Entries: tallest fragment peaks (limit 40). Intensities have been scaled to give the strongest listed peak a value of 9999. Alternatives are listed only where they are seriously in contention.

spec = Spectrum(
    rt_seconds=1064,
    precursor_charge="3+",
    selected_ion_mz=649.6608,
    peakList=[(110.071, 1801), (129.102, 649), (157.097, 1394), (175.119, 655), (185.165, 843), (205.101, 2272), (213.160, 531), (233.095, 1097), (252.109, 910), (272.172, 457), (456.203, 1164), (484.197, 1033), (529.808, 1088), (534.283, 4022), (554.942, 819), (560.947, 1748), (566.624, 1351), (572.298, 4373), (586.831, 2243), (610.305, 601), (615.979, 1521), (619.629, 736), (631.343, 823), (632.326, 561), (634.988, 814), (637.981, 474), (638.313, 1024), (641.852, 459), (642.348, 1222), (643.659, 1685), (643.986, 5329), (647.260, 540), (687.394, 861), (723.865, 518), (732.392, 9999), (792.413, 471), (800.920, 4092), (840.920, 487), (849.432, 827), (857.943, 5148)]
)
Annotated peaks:
175.119 y1 +R
272.172 y2 +P
529.808 y9++
586.831 y10++ +N
732.392 y12++ +YQ
800.920 y13++ +H
534.283 y13+++
857.943 y14++ +N
572.298 y14+++
615.979 y15+++ +M
233.095 b2 +TM
484.197 b4 +NH
647.260 b5 +Y
687.394 y5-NH3
641.852 y11-H2O++
642.348 y11-NH3++
792.413 y13-NH3++
849.432 y14-NH3++
205.101 a2
456.203 a4
643.659 parent-H2O+++
643.986 parent-NH3+++
185.165 internal VI-CO
213.160 internal VI
252.109 internal NH
110.071 immonium H
Peptide: TMNHYQNGPTVIRYPR (99%)
Formula: C85H131N27O24S
Bond coverage: 9 of 15

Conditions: The sample is from Akkermansia muciniphila ATCC BAA-835. Conditions of this sample: strain: MucT (ATCC BAA-835); material: cells; medium: basal medium; treatment: vehicle control; time: 12 h. Peptides were produced with trypsin as the protease. Spectra from Orbitrap Exploris 480, fragmentation method HCD.